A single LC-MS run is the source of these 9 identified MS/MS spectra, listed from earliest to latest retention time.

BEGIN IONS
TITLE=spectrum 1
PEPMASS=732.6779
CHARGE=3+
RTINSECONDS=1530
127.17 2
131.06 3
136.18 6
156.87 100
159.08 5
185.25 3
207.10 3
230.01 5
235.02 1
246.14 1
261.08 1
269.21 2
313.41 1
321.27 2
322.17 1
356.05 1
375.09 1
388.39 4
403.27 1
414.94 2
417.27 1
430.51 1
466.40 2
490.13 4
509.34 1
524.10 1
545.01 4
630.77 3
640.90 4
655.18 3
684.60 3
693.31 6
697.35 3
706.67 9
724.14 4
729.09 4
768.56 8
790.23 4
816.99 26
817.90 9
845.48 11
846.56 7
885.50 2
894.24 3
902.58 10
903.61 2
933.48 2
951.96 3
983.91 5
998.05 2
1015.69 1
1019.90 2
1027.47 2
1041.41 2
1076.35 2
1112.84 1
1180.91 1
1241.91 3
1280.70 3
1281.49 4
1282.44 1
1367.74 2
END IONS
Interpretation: SAAYNGPPASPSHETGAFAHAR
ID confidence: 0.90
Close rivals: none in contention
Calculated mass: 2195.0144 Da
Precursor error: -1.2 ppm
Share of listed intensity explained: 63%
Peak identities: 131.06 is a2, 136.18 is immonium Y, 156.87 is y1-H2O, 159.08 is b2, 230.01 is b3, 490.13 is b5-NH3, 545.01 is y16³⁺, 640.90 is y12²⁺, 655.18 is y6-NH3, 684.60 is y13²⁺, 768.56 is y15²⁺, 816.99 is y16²⁺, 845.48 is y17²⁺, 902.58 is y18²⁺, 983.91 is y19²⁺, 1280.70 is y12

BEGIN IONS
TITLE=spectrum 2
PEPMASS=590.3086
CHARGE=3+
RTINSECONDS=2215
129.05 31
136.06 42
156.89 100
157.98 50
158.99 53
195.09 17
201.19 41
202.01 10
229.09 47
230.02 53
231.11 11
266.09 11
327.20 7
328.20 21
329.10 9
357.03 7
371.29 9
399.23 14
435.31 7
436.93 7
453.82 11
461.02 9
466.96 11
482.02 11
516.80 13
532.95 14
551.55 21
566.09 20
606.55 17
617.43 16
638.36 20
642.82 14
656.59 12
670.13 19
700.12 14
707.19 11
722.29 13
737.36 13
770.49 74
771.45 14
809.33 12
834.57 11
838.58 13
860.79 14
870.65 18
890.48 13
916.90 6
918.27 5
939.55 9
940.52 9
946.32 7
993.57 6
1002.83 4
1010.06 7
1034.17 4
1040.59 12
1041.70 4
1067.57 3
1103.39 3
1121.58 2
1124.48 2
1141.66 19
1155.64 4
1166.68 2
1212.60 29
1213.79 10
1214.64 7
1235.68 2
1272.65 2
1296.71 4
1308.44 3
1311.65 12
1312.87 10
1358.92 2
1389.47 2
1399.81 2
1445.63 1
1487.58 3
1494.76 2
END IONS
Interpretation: TQPMVATTTTVAEKYK
ID confidence: 0.99
Close rivals: none in contention
Calculated mass: 1767.9077 Da
Precursor error: -2.1 ppm
Share of listed intensity explained: 35%
Peak identities: 129.05 is y1-H2O, 136.06 is immonium Y, 230.02 is b2, 327.20 is b3, 516.80 is b10²⁺, 566.09 is b11²⁺, 638.36 is y5, 656.59 is y12²⁺, 737.36 is y6, 770.49 is y14²⁺, 834.57 is y15²⁺, 838.58 is y7, 939.55 is y8, 1040.59 is y9, 1041.70 is y9 iso1, 1124.48 is y10-NH3, 1141.66 is y10, 1212.60 is y11, 1213.79 is y11 iso1, 1311.65 is y12

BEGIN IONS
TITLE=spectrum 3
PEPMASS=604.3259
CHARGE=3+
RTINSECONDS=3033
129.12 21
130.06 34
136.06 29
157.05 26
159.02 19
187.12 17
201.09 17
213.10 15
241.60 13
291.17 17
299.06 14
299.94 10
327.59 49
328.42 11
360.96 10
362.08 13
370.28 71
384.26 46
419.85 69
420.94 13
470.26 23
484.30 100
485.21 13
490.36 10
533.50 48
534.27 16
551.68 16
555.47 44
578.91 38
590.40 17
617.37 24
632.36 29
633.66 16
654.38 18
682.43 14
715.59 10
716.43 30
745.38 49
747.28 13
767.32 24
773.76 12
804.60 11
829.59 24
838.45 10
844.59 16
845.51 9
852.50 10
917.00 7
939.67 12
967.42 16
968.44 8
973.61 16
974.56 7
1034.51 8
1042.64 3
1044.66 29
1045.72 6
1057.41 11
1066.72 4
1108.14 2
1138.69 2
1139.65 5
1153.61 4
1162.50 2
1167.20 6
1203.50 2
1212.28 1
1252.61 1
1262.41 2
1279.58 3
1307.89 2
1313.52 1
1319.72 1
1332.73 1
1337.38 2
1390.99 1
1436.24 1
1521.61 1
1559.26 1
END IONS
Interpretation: SRTHDGLAEVLVLEGSK
ID confidence: 0.99
Close rivals: none in contention
Calculated mass: 1809.9585 Da
Precursor error: -1.4 ppm
Share of listed intensity explained: 51%
Peak identities: 129.12 is y1-H2O, 130.06 is y1-NH3, 241.60 is b4²⁺, 291.17 is y3, 299.06 is b5²⁺, 327.59 is b6²⁺, 384.26 is b7²⁺, 419.85 is b8²⁺, 484.30 is b9²⁺, 533.50 is y5 or b10²⁺, 590.40 is b11²⁺, 632.36 is y6, 654.38 is b6, 745.38 is y7, 767.32 is b7, 838.45 is b8, 844.59 is y8, 845.51 is y8 iso1, 967.42 is b9, 968.44 is b9 iso1, 973.61 is y9, 974.56 is y9 iso1, 1044.66 is y10, 1045.72 is y10 iso1, 1066.72 is b10, 1139.65 is y11-H2O, 1162.50 is b11-NH3

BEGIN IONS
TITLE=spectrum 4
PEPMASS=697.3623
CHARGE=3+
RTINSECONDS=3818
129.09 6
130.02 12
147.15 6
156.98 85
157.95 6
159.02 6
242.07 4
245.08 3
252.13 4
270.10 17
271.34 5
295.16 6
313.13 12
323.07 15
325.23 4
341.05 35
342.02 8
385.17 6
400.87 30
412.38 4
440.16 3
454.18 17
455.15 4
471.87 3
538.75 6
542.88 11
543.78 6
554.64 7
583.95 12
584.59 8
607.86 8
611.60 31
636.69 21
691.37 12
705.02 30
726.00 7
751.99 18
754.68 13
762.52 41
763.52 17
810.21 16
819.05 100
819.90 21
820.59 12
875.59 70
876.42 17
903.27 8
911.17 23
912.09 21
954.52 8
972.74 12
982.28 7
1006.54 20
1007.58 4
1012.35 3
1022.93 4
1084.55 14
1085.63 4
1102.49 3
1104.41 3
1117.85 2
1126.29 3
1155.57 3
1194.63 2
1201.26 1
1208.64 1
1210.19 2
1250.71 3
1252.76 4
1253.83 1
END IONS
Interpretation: [-17.0265]-QASALIDRPAPFFERSSSK
ID confidence: 0.99
Close rivals: none in contention
Calculated mass: 2089.0593 Da
Precursor error: +2.8 ppm
Share of listed intensity explained: 56%
Peak identities: 129.09 is y1-H2O, 130.02 is y1-NH3, 147.15 is y1, 242.07 is a3, 252.13 is b3-H2O, 270.10 is b3, 313.13 is a4, 323.07 is b4-H2O, 341.05 is b4, 454.18 is b5, 455.15 is b5 iso1, 542.88 is y9²⁺, 583.95 is y15³⁺, 607.86 is y16³⁺, 636.69 is y17³⁺, 691.37 is p-H2O³⁺, 705.02 is y12²⁺, 762.52 is y13²⁺, 819.05 is y14²⁺, 875.59 is y15²⁺, 911.17 is y16²⁺, 954.52 is y17²⁺, 972.74 is b18²⁺, 1006.54 is b10, 1007.58 is b10 iso1, 1084.55 is y9, 1155.57 is y10, 1250.71 is b12, 1252.76 is y11, 1253.83 is y11 iso1

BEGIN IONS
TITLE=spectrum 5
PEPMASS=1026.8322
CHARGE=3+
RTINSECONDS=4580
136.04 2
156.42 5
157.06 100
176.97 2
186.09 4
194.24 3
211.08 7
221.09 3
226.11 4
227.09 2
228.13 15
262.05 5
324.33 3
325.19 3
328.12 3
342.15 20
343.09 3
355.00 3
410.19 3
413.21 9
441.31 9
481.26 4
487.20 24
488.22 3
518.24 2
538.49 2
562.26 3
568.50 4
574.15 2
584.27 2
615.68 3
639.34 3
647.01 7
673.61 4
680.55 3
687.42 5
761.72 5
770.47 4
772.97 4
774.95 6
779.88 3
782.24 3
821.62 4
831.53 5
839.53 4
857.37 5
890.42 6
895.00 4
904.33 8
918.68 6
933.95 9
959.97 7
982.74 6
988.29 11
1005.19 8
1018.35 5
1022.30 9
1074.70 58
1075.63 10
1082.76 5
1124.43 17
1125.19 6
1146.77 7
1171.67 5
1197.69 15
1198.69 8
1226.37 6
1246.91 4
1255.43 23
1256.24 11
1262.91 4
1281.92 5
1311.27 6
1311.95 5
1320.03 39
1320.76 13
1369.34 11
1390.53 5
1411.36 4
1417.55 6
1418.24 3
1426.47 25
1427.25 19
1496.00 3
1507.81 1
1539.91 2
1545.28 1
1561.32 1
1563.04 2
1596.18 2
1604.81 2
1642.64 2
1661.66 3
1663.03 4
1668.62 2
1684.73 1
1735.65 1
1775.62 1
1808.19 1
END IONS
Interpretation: VQNVEDFVPEDGLDRSFLEDTSVPKDK
ID confidence: 0.99
Close rivals: none in contention
Calculated mass: 3077.4829 Da
Precursor error: -2.7 ppm
Share of listed intensity explained: 43%
Peak identities: 211.08 is b2-NH3, 228.13 is b2, 262.05 is y2, 342.15 is b3, 413.21 is a4, 441.31 is b4, 487.20 is y4, 488.22 is y4 iso1, 770.47 is b14-H2O²⁺, 857.37 is b15²⁺, 933.95 is b25-H2O³⁺, 988.29 is y26-NH3³⁺ or y26-H2O³⁺, 1018.35 is y9, 1022.30 is b18-H2O²⁺, 1074.70 is y19²⁺, 1124.43 is y20²⁺, 1197.69 is y21²⁺, 1255.43 is y22²⁺ or b11-NH3, 1320.03 is y23²⁺, 1369.34 is y24²⁺, 1426.47 is y25²⁺

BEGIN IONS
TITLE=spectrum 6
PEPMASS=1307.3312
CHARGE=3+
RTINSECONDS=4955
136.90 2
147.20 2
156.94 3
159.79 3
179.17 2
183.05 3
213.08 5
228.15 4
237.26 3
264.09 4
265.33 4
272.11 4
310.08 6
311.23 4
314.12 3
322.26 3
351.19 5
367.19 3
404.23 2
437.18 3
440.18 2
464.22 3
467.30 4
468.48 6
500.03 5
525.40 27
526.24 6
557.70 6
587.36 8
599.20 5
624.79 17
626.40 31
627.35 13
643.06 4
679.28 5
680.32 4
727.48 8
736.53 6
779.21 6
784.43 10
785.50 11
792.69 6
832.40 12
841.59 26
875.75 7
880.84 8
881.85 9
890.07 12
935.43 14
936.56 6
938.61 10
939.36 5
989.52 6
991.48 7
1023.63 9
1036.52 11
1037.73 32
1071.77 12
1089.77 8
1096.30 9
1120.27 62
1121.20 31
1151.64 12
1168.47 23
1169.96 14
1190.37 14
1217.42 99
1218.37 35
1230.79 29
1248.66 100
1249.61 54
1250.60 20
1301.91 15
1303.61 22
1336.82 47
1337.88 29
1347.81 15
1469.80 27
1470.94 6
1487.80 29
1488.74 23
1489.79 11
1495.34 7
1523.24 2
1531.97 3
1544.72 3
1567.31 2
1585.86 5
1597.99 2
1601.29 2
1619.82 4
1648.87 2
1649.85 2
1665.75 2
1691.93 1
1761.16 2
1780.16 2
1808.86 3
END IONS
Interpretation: IPQEPRPSPEGDPSPPPPPTPMSALVPDTPPDTPPALK
ID confidence: 0.99
Close rivals: none in contention
Calculated mass: 3918.9714 Da
Precursor error: +0.1 ppm
Share of listed intensity explained: 64%
Peak identities: 147.20 is y1, 322.26 is b3-NH3, 525.40 is y5, 526.24 is y5 iso1, 624.79 is y12²⁺, 626.40 is y6, 627.35 is y6 iso1, 832.40 is b16-H2O²⁺, 841.59 is b16²⁺, 890.07 is b17²⁺, 935.43 is y9, 936.56 is y9 iso1, 938.61 is b18²⁺, 1036.52 is y10, 1037.73 is b20²⁺, 1071.77 is y21²⁺, 1120.27 is y22²⁺, 1151.64 is y11, 1168.47 is y23²⁺, 1217.42 is y24²⁺, 1230.79 is b24²⁺, 1248.66 is y12, 1249.61 is y12 iso1, 1303.61 is b12, 1336.82 is b26²⁺, 1347.81 is y13, 1469.80 is b14-H2O, 1470.94 is b14-H2O iso1, 1487.80 is b14, 1488.74 is b14 iso1, 1531.97 is y15

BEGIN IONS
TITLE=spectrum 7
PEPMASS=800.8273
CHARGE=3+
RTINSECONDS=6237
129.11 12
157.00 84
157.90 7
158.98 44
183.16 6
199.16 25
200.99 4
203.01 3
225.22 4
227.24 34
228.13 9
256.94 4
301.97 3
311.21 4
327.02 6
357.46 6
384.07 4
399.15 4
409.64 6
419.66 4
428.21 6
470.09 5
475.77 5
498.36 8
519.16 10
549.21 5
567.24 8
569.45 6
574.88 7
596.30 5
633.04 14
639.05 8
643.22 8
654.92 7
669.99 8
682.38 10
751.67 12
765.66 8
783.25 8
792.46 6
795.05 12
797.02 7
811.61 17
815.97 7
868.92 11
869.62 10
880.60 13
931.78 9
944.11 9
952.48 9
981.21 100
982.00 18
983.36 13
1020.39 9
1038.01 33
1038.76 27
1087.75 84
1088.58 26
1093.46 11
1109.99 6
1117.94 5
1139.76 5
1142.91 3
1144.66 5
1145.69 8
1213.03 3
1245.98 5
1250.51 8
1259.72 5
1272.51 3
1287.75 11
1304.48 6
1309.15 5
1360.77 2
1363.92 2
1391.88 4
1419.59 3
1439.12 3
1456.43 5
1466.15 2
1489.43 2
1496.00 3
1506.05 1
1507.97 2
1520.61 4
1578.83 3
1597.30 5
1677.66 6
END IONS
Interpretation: IIVNPQTILRINTIEIAPRLL
ID confidence: 0.98
Close rivals: none in contention
Calculated mass: 2399.4628 Da
Precursor error: -1.1 ppm
Share of listed intensity explained: 37%
Peak identities: 199.16 is a2, 227.24 is b2, 498.36 is y4, 569.45 is y5, 574.88 is b10²⁺, 682.38 is y6, 795.05 is p-H2O³⁺, 811.61 is y7, 868.92 is y15²⁺, 952.48 is b17²⁺, 981.21 is y17²⁺, 1038.01 is y18²⁺, 1087.75 is y19²⁺, 1139.76 is y10, 1391.88 is y12-NH3

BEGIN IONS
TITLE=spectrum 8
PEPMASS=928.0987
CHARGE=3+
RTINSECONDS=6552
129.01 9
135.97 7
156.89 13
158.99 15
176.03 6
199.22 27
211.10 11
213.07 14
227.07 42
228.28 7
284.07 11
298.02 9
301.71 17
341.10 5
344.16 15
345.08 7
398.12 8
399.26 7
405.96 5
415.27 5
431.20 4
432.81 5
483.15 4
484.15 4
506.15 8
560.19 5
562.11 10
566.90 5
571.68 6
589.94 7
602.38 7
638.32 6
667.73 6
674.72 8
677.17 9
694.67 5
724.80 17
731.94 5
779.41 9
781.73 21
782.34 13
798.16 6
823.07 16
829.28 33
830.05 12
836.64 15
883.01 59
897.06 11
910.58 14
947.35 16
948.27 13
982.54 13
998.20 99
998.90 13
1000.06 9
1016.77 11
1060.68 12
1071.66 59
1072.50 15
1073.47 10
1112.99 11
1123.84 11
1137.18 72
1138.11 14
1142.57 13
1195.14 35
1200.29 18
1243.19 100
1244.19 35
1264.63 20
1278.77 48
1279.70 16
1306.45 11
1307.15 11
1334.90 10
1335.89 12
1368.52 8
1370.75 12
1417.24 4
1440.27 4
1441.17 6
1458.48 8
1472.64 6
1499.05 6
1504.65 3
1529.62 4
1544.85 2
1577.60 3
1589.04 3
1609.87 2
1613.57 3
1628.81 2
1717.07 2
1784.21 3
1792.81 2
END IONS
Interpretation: ILAPDMFTESDDMFAAYFDSARLR
ID confidence: 0.99
Close rivals: none in contention
Calculated mass: 2781.2778 Da
Precursor error: -1.3 ppm
Share of listed intensity explained: 48%
Peak identities: 135.97 is immonium Y, 199.22 is a2, 227.07 is b2, 298.02 is b3, 301.71 is y5²⁺, 432.81 is y7²⁺, 560.19 is y14³⁺, 602.38 is y5, 724.80 is y12²⁺ or b13-H2O²⁺, 781.73 is y13²⁺, 829.28 is y21³⁺, 883.01 is y15²⁺, 947.35 is y16²⁺, 998.20 is y17²⁺, 1071.66 is y18²⁺, 1137.18 is y19²⁺, 1243.19 is y21²⁺, 1278.77 is y22²⁺, 1613.57 is b14

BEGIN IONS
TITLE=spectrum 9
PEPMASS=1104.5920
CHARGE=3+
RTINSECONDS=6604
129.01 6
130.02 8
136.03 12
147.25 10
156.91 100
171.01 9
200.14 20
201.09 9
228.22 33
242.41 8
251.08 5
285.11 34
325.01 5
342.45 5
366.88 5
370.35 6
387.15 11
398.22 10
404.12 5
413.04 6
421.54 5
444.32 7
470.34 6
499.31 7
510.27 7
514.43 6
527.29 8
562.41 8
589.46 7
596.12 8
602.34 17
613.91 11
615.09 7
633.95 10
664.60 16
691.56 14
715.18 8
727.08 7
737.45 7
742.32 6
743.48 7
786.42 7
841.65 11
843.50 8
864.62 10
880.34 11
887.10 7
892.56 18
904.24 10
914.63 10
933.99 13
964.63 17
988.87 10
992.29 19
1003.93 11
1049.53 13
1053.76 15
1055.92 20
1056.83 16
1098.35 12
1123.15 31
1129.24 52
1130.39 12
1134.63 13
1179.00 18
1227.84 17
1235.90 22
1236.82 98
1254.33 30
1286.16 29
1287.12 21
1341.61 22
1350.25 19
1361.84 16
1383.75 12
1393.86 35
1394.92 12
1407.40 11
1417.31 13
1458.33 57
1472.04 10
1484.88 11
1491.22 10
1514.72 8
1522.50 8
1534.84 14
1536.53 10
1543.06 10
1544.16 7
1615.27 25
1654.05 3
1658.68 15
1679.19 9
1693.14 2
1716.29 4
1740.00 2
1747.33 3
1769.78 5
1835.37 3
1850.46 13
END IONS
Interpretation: NLGIESQVDVM[+15.9949]QQATNAILRGGTILAPTVSAK
ID confidence: 0.90
Close rivals: none in contention
Calculated mass: 3310.7555 Da
Precursor error: -0.4 ppm
Share of listed intensity explained: 24%
Peak identities: 129.01 is y1-H2O, 130.02 is y1-NH3, 147.25 is y1, 200.14 is a2 or y2-H2O, 228.22 is b2, 285.11 is b3, 387.15 is y4-NH3, 398.22 is b4, 404.12 is y4, 499.31 is a5, 510.27 is b5-NH3, 527.29 is b5, 602.34 is y6, 742.32 is b7, 786.42 is y8, 841.65 is y17²⁺, 1055.92 is y21²⁺, 1129.24 is y22²⁺, 1179.00 is y23²⁺, 1286.16 is y25²⁺, 1383.75 is y14, 1514.72 is y29²⁺, 1543.06 is y30²⁺

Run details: The material is from Mus musculus. Brain subcellular fractionation gave CHAPS-solubilised synaptic membranes; co-IP used anti-CTNND2 or IgG cross-linked to protein G magnetic beads; on-bead trypsin/LysC digestion; C18 StageTip desalting; LC-MS/MS on an Orbitrap Fusion. The sample: strain: Swiss; material: brain synaptic membrane fraction; time: postnatal day 15. Enzyme: trypsin. Acquired on Orbitrap Fusion with HCD. Fragment m/z values are accurate only to about 0.5.